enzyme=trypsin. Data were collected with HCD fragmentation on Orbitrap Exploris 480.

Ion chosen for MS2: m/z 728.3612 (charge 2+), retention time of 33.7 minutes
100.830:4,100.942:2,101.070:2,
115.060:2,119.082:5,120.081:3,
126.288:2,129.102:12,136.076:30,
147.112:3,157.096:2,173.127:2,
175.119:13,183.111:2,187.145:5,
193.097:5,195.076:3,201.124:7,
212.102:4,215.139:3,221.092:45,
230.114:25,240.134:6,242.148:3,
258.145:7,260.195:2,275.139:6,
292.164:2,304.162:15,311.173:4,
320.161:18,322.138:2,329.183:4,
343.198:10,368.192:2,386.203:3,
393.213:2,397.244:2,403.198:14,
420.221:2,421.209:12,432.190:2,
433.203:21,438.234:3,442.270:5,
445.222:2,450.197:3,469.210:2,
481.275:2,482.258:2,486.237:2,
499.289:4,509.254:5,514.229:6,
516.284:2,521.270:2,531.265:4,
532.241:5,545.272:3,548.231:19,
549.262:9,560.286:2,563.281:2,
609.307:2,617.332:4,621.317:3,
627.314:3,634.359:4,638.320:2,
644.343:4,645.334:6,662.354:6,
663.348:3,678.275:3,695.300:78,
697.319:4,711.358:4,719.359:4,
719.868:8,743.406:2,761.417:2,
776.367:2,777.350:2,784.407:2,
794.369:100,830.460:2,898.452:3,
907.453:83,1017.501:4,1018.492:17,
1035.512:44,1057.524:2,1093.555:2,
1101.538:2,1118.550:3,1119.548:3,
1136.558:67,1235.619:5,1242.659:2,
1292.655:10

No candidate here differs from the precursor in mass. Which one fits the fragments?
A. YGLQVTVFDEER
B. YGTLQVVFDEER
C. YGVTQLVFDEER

Selected: C, YGVTQLVFDEER. b and y ion matches: 11 for A, 13 for B and 17 for C.

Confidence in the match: almost certain
Peak assignments:
794.37: y6
907.45: y7
695.30: y5
1136.56: y9
221.09: b2
1035.51: y8
136.08: Imm-Y
230.11: int TQ
433.20: y3
548.23: y4
320.16: b3
1018.49: y8-NH3
304.16: y2
403.20: b4-H2O
175.12: y1
421.21: b4
129.10: int GV-CO
343.20: int TQL
1292.66: y11
549.26: b5
201.12: int VT
258.15: int GVT
662.35: b6
240.13: int GVT-H2O
1235.62: y10
193.10: a2
532.24: b5-NH3
509.25: y8-H2O 2+
1017.50: y8-H2O
644.34: b6-H2O
311.17: int VTQ-H2O
212.10: int TQ-H2O
634.36: a6
719.36: precursor-H2O 2+
329.18: int VTQ
1119.55: y9-H2O 13C
120.08: Imm-F
242.15: int QL
386.20: int GVTQ
678.28: y5-NH3
1118.55: y9-H2O
173.13: int VT-CO
743.41: b7-H2O
393.21: a4
157.10: int GV
183.11: int VT-H2O
761.42: b7
292.16: a3
101.07: Imm-Q
445.22: y7-H2O 2+
521.27: a5
609.31: y10-H2O 2+
777.35: y6-NH3
638.32: y11-NH3 2+